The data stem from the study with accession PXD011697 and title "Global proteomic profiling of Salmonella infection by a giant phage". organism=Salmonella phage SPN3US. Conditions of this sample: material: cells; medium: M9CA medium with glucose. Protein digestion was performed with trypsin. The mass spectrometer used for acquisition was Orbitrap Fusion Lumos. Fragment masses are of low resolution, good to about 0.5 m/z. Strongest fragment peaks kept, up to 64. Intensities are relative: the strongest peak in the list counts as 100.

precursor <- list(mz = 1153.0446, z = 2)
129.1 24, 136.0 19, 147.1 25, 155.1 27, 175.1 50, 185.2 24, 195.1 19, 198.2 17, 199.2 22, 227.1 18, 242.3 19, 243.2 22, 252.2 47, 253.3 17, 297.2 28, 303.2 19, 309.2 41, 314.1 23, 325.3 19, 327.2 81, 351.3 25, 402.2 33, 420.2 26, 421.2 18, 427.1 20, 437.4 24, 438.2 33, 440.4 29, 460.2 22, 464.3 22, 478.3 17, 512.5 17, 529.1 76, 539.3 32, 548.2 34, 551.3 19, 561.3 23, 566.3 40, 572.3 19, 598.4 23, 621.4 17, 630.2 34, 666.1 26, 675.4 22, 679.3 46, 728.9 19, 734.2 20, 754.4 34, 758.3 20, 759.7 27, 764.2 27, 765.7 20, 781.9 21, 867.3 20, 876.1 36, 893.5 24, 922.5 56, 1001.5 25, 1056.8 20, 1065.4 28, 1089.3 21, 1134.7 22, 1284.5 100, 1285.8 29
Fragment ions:
175.1 → y1 +R
303.2 → y2 +Q
529.1 → y4 +PE
630.2 → y5 +T
758.3 → y6 +Q
1001.5 → y8 +NE
1284.5 → y10 +PW
438.2 → b4
566.3 → b5 +Q
679.3 → b6 +L
922.5 → b8 +NE
420.2 → b4-H2O
548.2 → b5-H2O
309.2 → a3
Proposed peptides:
1. [Gln->pyro-Glu]-QQPTQLNEVPWNEQTPEQR - very high, 99%
PTMs: cyclisation to pyroglutamate on the N-terminus; Precursor mass error: -1.1 ppm; Share of listed intensity explained: 33%; Bond coverage: 11 of 18; Residues whose order the peaks leave open: Q1-T4, N7-E8, P10-W11, N12-E13, P16-E17